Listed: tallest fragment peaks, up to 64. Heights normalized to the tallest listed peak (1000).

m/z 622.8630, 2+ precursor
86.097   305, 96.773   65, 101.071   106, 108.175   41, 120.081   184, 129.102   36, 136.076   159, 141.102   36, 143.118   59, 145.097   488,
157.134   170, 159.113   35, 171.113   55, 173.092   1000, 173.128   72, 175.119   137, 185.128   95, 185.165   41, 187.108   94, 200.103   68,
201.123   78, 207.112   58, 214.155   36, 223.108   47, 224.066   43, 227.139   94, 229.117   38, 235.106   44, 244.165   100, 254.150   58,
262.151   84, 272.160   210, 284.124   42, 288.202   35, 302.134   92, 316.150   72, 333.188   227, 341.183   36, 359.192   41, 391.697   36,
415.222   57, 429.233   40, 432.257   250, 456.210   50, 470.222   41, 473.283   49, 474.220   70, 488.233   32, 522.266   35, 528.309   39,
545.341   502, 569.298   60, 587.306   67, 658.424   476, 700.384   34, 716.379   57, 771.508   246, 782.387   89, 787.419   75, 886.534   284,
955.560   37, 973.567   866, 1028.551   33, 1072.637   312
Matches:
- TAVSDLILVASR	0.99
PTMs: none
Formula: C54H97N15O18
Monoisotopic mass: 1243.7136 Da
Error: -1.7 ppm
Matched intensity: 78%
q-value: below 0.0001
Explained peaks:
| m/z | ion |
|---|---|
| 173.092 | b2 |
| 973.567 | y9 |
| 545.341 | y5 |
| 145.097 | a2 |
| 658.424 | y6 |
| 1072.637 | y10 |
| 86.097 | immonium L/I |
| 886.534 | y8 |
| 432.257 | y4 |
| 771.508 | y7 |
| 333.188 | y3 |
| 272.160 | b3 |
| 175.119 | y1 |
| 244.165 | a3 |
| 187.108 | internal VS |
| 302.134 | internal VSD |
| 262.151 | y2 |
| 201.123 | internal DL-CO |
| 316.150 | internal SDL |
| 474.220 | b5 |
| 587.306 | b6 |
| 569.298 | b6-H2O |
| 143.118 | internal AV-CO |
| 254.150 | b3-H2O |
| 415.222 | internal VSDL |
| 171.113 | internal AV |
| 456.210 | b5-H2O |
| 284.124 | internal VSD-H2O |
| 359.192 | b4 |
| 429.233 | internal SDLI |
| 528.309 | y5-NH3 |
| 229.117 | internal DL |
| 955.560 | y9-H2O |
| 341.183 | b4-H2O |
| 159.113 | internal VS-CO |
| 700.384 | b7 |

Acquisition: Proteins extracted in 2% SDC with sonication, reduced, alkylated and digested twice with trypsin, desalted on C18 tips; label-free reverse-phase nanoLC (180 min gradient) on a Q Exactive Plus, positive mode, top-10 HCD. Sample conditions: organism: Synechococcus; treatment: cyanophage infection. The enzyme used for digestion was trypsin. The peptide ions were fragmented by HCD.